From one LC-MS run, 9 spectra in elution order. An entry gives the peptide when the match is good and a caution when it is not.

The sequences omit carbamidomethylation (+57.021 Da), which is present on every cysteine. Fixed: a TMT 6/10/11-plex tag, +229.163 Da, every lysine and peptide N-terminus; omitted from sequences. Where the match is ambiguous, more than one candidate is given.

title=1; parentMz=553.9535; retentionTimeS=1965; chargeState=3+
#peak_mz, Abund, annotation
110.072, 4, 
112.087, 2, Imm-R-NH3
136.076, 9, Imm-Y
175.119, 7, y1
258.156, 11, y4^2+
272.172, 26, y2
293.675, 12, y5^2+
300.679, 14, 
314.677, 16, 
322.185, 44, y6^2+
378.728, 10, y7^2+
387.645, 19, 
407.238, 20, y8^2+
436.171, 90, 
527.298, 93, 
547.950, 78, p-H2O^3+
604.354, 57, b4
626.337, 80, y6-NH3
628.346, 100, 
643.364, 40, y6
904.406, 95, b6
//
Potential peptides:
1. SSSLY[Phospho]GLGASRPR, 90%

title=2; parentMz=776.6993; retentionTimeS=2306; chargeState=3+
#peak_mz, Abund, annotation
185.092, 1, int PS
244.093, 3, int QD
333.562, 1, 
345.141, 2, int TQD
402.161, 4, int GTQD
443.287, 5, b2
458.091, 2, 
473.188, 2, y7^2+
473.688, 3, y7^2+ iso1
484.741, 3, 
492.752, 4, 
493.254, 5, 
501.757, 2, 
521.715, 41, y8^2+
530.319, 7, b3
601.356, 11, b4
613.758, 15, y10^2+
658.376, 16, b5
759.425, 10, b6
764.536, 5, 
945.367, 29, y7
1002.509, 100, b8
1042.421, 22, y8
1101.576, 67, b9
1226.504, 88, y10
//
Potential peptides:
1. NVSAGTQDVPSPPSDY[Phospho]VER picked at isotope +1, 98%

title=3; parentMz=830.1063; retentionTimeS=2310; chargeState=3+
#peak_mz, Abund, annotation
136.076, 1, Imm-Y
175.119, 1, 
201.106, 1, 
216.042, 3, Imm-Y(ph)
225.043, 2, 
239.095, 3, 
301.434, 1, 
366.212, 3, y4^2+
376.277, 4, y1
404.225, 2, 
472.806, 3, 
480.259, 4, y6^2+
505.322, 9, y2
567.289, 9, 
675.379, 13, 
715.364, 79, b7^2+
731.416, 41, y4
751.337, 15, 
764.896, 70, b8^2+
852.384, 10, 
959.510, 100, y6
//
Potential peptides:
1. VKEQY[Phospho]QDVPMPEEK picked at isotope +1, 90%

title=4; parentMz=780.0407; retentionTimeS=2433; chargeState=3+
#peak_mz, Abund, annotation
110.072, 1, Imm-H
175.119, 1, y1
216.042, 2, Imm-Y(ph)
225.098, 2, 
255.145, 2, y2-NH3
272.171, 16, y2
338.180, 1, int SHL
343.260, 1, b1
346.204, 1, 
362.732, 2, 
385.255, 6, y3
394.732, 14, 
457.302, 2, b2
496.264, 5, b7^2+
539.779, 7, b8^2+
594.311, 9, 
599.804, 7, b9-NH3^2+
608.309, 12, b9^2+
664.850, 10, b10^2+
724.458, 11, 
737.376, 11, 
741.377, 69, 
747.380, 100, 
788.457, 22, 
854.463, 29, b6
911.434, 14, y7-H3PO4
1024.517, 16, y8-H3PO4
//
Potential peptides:
1. LNGPQDHSHLLY[Phospho]S[Phospho]TIPR picked at isotope +1, 45%
2. LNGPQDHSHLLY[Phospho]ST[Phospho]IPR picked at isotope +1, 45%
3. LNGPQDHSHLLYS[Phospho]T[Phospho]IPR picked at isotope +1, 10%
Too few site-determining ions to place the modification firmly.

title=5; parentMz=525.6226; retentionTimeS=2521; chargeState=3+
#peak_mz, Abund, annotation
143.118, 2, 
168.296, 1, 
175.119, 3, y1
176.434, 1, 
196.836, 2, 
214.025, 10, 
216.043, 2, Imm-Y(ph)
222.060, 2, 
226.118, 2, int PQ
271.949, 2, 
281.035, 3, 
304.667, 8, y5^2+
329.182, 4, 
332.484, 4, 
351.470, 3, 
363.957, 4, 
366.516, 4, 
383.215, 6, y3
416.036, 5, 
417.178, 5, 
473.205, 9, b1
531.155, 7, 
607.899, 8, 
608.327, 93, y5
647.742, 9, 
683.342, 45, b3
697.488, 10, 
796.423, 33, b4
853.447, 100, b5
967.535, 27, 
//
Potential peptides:
1. Y[Phospho]PILGIPQAHR picked at isotope +1, 99%

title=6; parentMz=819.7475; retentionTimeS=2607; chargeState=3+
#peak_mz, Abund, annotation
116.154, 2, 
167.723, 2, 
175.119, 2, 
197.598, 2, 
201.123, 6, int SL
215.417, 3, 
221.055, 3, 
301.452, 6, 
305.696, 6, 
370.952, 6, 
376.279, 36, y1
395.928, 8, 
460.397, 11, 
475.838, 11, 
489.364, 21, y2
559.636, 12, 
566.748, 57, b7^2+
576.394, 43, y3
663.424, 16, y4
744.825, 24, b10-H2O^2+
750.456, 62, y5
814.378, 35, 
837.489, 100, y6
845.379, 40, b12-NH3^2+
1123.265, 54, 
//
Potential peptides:
1. RTESAY[Phospho]DWTSLSSSSIK picked at isotope +1, 85%

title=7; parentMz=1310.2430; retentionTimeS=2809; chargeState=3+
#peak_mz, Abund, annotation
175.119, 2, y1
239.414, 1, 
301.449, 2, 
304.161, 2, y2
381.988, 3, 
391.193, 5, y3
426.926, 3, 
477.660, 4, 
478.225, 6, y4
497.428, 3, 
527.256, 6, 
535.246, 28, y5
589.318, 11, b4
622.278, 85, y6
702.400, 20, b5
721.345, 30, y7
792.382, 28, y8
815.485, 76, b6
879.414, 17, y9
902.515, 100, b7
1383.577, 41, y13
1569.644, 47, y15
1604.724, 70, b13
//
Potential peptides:
1. GSQSLLSPSSGY[Phospho]MPMNQGNLGESCQESAVSGSSER picked at isotope +1, 50%
2. GSQSLLSPS[Phospho]SGYMPMNQGNLGESCQESAVSGSSER picked at isotope +1, 15%
3. GSQSLLSPSS[Phospho]GYMPMNQGNLGESCQESAVSGSSER picked at isotope +1, 15%
Too few site-determining ions to place the modification firmly.

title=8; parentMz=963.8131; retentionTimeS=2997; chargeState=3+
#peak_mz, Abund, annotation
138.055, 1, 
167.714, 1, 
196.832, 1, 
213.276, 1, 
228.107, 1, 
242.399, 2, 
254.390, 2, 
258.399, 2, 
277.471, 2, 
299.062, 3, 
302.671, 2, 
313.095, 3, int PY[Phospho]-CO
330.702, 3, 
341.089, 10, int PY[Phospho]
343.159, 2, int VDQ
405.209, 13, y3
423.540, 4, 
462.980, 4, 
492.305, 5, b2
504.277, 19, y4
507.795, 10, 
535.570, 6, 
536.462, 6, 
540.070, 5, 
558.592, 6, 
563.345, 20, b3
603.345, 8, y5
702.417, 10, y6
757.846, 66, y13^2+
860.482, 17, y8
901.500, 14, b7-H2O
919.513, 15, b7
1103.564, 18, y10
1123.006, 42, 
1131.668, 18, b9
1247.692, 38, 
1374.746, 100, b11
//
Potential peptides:
1. VYAPASTLVDQPY[Phospho]ANEGTVVVTER picked at isotope +1, 80%
2. VYAPASTLVDQ[Deamidated]PY[Phospho]ANEGTVVVTER, 10%
The 1 Da shift has two readings: isotope or deamidation.

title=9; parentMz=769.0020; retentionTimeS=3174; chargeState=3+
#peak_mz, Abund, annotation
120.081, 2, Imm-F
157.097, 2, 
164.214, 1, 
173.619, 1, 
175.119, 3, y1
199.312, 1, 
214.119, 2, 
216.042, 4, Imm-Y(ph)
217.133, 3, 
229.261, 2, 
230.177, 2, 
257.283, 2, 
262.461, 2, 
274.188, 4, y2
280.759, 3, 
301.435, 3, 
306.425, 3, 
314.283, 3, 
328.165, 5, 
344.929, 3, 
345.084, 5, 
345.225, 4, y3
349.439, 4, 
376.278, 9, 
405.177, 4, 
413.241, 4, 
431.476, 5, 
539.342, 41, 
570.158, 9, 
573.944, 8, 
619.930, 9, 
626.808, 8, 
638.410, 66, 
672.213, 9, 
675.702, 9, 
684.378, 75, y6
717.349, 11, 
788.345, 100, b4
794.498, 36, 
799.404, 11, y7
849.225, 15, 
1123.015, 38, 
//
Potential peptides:
1. TY[Phospho]VDPFTY[Phospho]EDPNQAVR picked at isotope +1, 50%
2. TY[Phospho]VDPFT[Phospho]YEDPNQAVR picked at isotope +1, 5%
Too few site-determining ions to place the modification firmly.

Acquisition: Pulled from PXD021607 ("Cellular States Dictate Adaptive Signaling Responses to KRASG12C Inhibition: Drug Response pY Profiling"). The analysed material came from Homo sapiens. The study asks how KRAS G12C mutant lung cancer cell lines adapt their signaling after short-term treatment with the covalent KRAS G12C inhibitor ARS-1620. Phosphotyrosine peptides from untreated and treated cell lines were enriched, TMT-multiplexed and profiled to compare signaling between epithelial and mesenchymal subtypes. Cells lysed in denaturing buffer, reduced/alkylated, trypsin digested, desalted; anti-phosphotyrosine (pY-1000) immunoprecipitation, TMT labelling, IMAC enrichment; nanoLC-MS/MS on Q Exactive HF-X with TMT quantification. Conditions of this sample: material: KRAS G12C lung cancer cell lines; genotype: KRAS G12C; extract: phosphotyrosine peptide enrichment (anti-pY-1000 and IMAC). Cleaved with trypsin.